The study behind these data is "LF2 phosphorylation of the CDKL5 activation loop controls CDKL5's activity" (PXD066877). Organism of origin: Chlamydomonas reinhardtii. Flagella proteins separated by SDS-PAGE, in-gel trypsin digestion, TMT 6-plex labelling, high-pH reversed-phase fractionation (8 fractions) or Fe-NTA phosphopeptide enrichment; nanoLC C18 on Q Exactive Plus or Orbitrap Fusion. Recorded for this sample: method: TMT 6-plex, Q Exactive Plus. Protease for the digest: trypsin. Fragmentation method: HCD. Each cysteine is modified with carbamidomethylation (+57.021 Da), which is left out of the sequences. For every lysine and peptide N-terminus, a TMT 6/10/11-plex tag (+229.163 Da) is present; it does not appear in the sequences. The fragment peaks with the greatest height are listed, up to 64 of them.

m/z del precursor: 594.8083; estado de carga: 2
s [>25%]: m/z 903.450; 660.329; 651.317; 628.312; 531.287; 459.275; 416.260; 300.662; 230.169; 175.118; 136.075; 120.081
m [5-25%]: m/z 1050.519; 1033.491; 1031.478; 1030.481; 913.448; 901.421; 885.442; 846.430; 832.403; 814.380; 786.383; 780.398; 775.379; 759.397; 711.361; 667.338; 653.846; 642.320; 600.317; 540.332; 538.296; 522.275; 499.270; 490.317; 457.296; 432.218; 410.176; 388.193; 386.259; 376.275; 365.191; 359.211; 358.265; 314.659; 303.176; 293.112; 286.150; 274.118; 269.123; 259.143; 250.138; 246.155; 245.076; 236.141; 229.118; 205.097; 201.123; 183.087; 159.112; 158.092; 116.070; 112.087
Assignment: YEEYVTR
Confidence in the match: near certain
Also possible: none in contention
Modified residues: only the fixed ones | Chemical formula: C51[13C]4H82N11[15N]O17 | Error: -0.4 ppm | Matched intensity: 23% | Bonds covered: 5 of 6 | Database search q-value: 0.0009 | Species: Chlamydomonas reinhardtii | Measured neutral mass: 1187.602 Da | Order not fixed by the main ion series: Y1-E2
Labelled peaks: 112.087 is Imm-R-NH3 | 136.075 is Imm-Y | 158.092 is y1-NH3 | 175.118 is y1 | 230.169 is intact tag | 259.143 is y2-NH3 | 522.275 is b2 | 538.296 is y4 | 651.317 is b3 | 667.338 is y5 | 786.383 is a4 | 814.380 is b4 | 913.448 is b5